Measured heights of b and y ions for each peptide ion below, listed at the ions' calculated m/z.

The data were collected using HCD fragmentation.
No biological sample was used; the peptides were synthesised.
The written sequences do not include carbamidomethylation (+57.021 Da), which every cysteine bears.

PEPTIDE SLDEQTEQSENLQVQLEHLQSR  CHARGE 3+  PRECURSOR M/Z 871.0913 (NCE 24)
1020.011 = 999 "y17++"
840.937 = 765 "y14++"
904.966 = 659 "y15++"
969.487 = 653 "y16++"
316.150 = 396 "b3"
1206.075 = 375 "y20++"
1084.041 = 363 "y18++"
201.123 = 314 "b2"
445.193 = 243 "b4"
797.421 = 219 "y13++"
573.251 = 184 "b5"
1010.538 = 167 "y8"
1148.562 = 164 "y19++"
674.299 = 159 "b6"
732.900 = 150 "y12++"
640.353 = 134 "y5"
882.479 = 131 "y7"
1109.606 = 129 "y9"
769.395 = 110 "y6"
803.342 = 101 "b7"
619.336 = 77 "y10++"
390.210 = 70 "y3"
505.773 = 70 "y8++"
503.294 = 67 "y4"
555.307 = 66 "y9++"
1237.665 = 64 "y10"
262.151 = 63 "y2"
175.119 = 57 "y1"
931.400 = 54 "b8"
675.878 = 53 "y11++"
441.743 = 41 "y7++"
1018.432 = 36 "b9"
1350.749 = 36 "y11"
320.680 = 15 "y5++"

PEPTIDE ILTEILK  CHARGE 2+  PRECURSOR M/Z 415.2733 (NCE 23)
603.371 = 999 "y5"
716.455 = 371 "y6"
227.175 = 337 "b2"
147.113 = 44 "y1"
260.197 = 40 "y2"
457.266 = 33 "b4"
502.324 = 31 "y4"
373.281 = 20 "y3"
570.350 = 15 "b5"
358.731 = 15 "y6++"
328.223 = 8 "b3"

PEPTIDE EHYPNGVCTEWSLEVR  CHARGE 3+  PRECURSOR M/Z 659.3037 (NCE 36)
789.425 = 999 "y6"
603.346 = 828 "y5"
175.119 = 615 "y1"
274.187 = 540 "y2"
430.172 = 376 "b3"
918.468 = 361 "y7"
698.289 = 358 "b6"
1019.516 = 343 "y8"
267.109 = 309 "b2"
797.358 = 307 "b7"
403.230 = 163 "y3"
516.314 = 148 "y4"
1179.546 = 121 "y9"
855.401 = 113 "y14++"

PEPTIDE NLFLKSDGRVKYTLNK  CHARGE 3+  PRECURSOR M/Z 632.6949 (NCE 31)
834.975 = 999 "y14++"
761.441 = 826 "y13++"
539.822 = 715 "y9++"
704.899 = 529 "y12++"
228.134 = 427 "b2"
818.441 = 389 "b7"
818.464 = 389 "b14++"
375.203 = 382 "b3"
640.852 = 359 "y11++"
147.113 = 274 "y1"
261.156 = 225 "y2"
875.462 = 129 "b8"
875.486 = 129 "b15++"

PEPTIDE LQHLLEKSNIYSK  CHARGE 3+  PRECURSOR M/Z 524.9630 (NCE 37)
234.145 = 999 "y2"
379.209 = 960 "b3"
397.208 = 861 "y3"
711.367 = 768 "y6"
147.113 = 674 "y1"
1081.589 = 462 "y9"
242.150 = 368 "b2"
839.462 = 364 "y7"
492.293 = 329 "b4"
968.505 = 326 "y8"
666.370 = 326 "y11++"
510.292 = 303 "y4"
624.335 = 260 "y5"
597.840 = 203 "y10++"
475.277 = 178 "b8++"
734.420 = 177 "b6"
1194.673 = 171 "y10"
420.235 = 169 "y7++"
541.298 = 161 "y9++"
532.298 = 96 "b9++"
484.756 = 91 "y8++"
199.108 = 84 "y3++"
1063.589 = 77 "b9"
588.840 = 48 "b10++"
730.399 = 33 "y12++"
1176.674 = 26 "b10"
713.888 = 20 "b12++"